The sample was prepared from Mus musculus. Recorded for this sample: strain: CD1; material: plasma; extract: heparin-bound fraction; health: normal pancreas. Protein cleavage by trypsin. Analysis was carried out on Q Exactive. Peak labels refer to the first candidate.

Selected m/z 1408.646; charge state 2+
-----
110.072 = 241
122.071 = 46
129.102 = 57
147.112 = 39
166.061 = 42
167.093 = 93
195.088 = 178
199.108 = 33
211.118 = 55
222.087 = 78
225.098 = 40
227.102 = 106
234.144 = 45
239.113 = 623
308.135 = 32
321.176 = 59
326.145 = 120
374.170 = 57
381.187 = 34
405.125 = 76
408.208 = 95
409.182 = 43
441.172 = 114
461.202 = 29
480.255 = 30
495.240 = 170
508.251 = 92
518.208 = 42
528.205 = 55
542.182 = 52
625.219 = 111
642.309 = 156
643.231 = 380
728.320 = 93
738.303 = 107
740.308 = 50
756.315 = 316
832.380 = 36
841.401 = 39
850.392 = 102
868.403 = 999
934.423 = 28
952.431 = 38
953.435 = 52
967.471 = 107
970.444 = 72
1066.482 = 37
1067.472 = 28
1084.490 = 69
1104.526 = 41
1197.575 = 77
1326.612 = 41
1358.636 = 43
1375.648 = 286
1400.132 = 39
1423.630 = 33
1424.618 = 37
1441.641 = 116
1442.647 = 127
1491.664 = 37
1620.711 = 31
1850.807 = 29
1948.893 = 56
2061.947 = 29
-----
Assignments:
mz,ion
147.11,y1
234.14,y2
321.18,y3
408.21,y4
495.24,y5
642.31,y6
868.40,y8
967.47,y9
1104.53,y10
1375.65,y13
239.11,b2
326.15,b3
441.17,b4
528.21,b5
643.23,b6
756.32,b7
970.44,b9
1084.49,b10
1197.58,b11
1326.61,b12
1441.64,b13
1948.89,b18
129.10,y1-H2O
850.39,y8-H2O
308.14,b3-H2O
625.22,b6-H2O
738.30,b7-H2O
952.43,b9-H2O
1066.48,b10-H2O
1067.47,b10-NH3
1423.63,b13-H2O
1424.62,b13-NH3
211.12,a2
728.32,a7
1400.13,prec-NH3^2+
199.11,internal-PE-CO
225.10,internal-HS
227.10,internal-PE
374.17,internal-PEF
405.13,internal-SDSD
409.18,internal-PSSH
461.20,internal-PEFS
508.25,internal-PSSHV
110.07,imm. H
1442.65,b13 13C
Best candidate: THSDSDILTNIEDPSSHVPEFSSSSK 99%
Mods: none; Chemical formula: C118H182N32O48; Calculated monoisotopic mass: 2815.2784 Da; Matched intensity: 85%; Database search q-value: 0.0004